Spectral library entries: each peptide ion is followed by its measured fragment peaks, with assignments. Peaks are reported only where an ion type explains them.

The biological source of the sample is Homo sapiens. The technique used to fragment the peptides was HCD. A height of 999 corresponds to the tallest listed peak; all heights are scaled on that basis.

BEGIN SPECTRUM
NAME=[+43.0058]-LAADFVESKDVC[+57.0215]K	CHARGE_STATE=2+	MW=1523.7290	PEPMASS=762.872
peak & mz & Relative intensity & assignment \\
1 & 120.081 & 492 & F immonium \\
2 & 129.102 & 722 & a1+ \\
3 & 130.086 & 110 & y1-NH3+ \\
4 & 133.043 & 117 & C(cam) immonium \\
5 & 143.081 & 60 & internal-AA \\
6 & 147.112 & 214 & y1+ \\
7 & 157.097 & 800 & b1+ \\
8 & 187.071 & 60 & internal-AD \\
9 & 200.139 & 230 & a2+ \\
10 & 219.148 & 102 & internal-FV-CO \\
11 & 228.134 & 999 & b2+ \\
12 & 247.144 & 64 & internal-FV \\
13 & 258.108 & 322 & internal-AAD \\
14 & 263.103 & 71 & internal-DF \\
15 & 289.131 & 59 & y2-H2O+ \\
16 & 299.170 & 206 & b3+ \\
17 & 307.143 & 404 & y2+ \\
18 & 334.138 & 115 & internal-ADF \\
19 & 405.173 & 83 & internal-AADF \\
20 & 406.213 & 150 & y3+ \\
21 & 414.198 & 437 & b4+ \\
22 & 482.743 & 68 & y8++ \\
23 & 521.237 & 132 & y4+ \\
24 & 556.280 & 175 & y9++ \\
25 & 561.265 & 115 & b5+ \\
26 & 613.793 & 96 & y10++ \\
27 & 649.314 & 216 & y11++ \\
28 & 684.825 & 190 & y12++ \\
29 & 736.363 & 294 & y6+ \\
30 & 847.393 & 114 & y7-H2O+ \\
31 & 865.405 & 428 & y7+ \\
32 & 964.474 & 363 & y8+ \\
33 & 1111.544 & 240 & y9+ \\
34 & 1226.570 & 249 & y10+ \\
35 & 1297.613 & 170 & y11+ \\
36 & 1368.643 & 68 & y12+ \\
END SPECTRUM
Estimated confidence: 99%

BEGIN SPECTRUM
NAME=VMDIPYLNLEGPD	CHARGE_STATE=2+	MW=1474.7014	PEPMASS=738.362
peak & mz & Relative intensity & assignment \\
1 & 127.087 & 71 & internal-GP-CO \\
2 & 155.082 & 122 & internal-GP \\
3 & 203.122 & 112 & a2+ \\
4 & 228.135 & 71 & internal-LN \\
5 & 231.098 & 622 & y2+ \\
6 & 231.118 & 116 & b2+ \\
7 & 233.130 & 21 & internal-PY-CO \\
8 & 247.076 & 35 & internal-MD \\
9 & 261.125 & 45 & internal-PY \\
10 & 270.110 & 25 & y3-H2O+ \\
11 & 288.120 & 731 & y3+ \\
12 & 346.145 & 999 & b3+ \\
13 & 357.178 & 57 & internal-NLE \\
14 & 360.159 & 45 & internal-MDI \\
15 & 374.209 & 64 & internal-IPY \\
16 & 399.152 & 86 & y4-H2O+ \\
17 & 414.200 & 72 & internal-NLEG \\
18 & 417.163 & 167 & y4+ \\
19 & 431.234 & 412 & a4+ \\
20 & 459.229 & 242 & b4+ \\
21 & 470.265 & 25 & internal-LNLE \\
22 & 488.253 & 80 & internal-PYLN \\
23 & 512.238 & 24 & y5-H2O+ \\
24 & 530.248 & 178 & y5+ \\
25 & 556.285 & 33 & b5+ \\
26 & 601.338 & 93 & internal-PYLNL \\
27 & 626.277 & 24 & y6-H2O+ \\
28 & 627.270 & 20 & y6-NH3+ \\
29 & 644.291 & 292 & y6+ \\
30 & 719.346 & 135 & b6+ \\
31 & 730.381 & 171 & internal-PYLNLE \\
32 & 757.374 & 76 & y7+ \\
33 & 804.436 & 36 & a7+ \\
34 & 832.431 & 100 & b7+ \\
35 & 920.443 & 25 & y8+ \\
36 & 929.442 & 27 & b8-NH3+ \\
37 & 946.473 & 77 & b8+ \\
38 & 999.477 & 53 & y9-H2O+ \\
39 & 1000.472 & 76 & y9-NH3+ \\
40 & 1017.493 & 845 & y9+ \\
41 & 1059.557 & 44 & b9+ \\
42 & 1171.579 & 26 & b10-NH3+ \\
43 & 1188.602 & 85 & b10+ \\
44 & 1245.621 & 62 & b11+ \\
END SPECTRUM
Estimated confidence: 99%